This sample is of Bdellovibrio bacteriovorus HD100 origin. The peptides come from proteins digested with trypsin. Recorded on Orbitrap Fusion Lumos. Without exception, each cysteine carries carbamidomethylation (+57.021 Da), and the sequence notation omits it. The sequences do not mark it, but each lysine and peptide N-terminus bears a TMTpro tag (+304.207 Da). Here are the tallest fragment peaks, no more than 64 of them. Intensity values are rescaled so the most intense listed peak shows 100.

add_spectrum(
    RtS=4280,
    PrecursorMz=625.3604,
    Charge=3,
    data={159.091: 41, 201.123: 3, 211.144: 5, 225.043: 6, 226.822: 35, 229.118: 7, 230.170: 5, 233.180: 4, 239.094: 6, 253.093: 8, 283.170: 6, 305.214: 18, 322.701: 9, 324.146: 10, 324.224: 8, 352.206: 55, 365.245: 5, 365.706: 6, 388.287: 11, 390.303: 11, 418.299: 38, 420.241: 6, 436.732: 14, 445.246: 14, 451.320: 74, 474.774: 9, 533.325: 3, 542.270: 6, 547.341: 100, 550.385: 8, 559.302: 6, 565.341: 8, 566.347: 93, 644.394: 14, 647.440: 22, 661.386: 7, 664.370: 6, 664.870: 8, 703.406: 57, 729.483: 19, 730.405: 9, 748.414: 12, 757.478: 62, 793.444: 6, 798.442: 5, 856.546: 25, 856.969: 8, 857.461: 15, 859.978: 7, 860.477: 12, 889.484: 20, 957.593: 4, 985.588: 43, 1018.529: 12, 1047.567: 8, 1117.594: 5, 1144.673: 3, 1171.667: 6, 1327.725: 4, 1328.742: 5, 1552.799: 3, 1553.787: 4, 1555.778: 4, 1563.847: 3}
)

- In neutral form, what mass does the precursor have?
  The calculation (m/z − 1.00728) × 3 returns 1873.059 Da.

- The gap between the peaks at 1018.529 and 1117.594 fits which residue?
  Gap: 99.065 | Match: valine (V) | Residue mass: 99.068

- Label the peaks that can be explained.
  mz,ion
451.32,y1
566.35,y2
703.41,y3
352.21,y3++
889.48,y4
445.25,y4++
1018.53,y5
1117.59,y6
559.30,y6++
1327.73,y8
664.37,y8++
418.30,b1
547.34,b2
644.39,b3
757.48,b4
856.55,b5
985.59,b6
1171.67,b7
436.73,y4-NH3++
390.30,a1
729.48,a4
957.59,a6
201.12,internal VE-CO
211.14,internal PI
229.12,internal VE
253.09,internal HD
324.15,internal WH
159.09,imm. W
305.21,tag ion
664.87,y8++ iso1

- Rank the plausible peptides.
  IEPIVEWHDK
Confidence: secure
Other candidates: none close

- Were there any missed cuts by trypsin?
  No, none.

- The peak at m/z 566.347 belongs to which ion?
  Assignment for m/z 566.347: y2, i.e. the last 2 residues (DK), charge 1+.

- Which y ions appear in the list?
  y1, y2, y3, y4, y5, y6 and y8.

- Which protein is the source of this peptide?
  Thiol:disulfide interchange protein (dsbD, Q6MIB0), residues 138 to 147.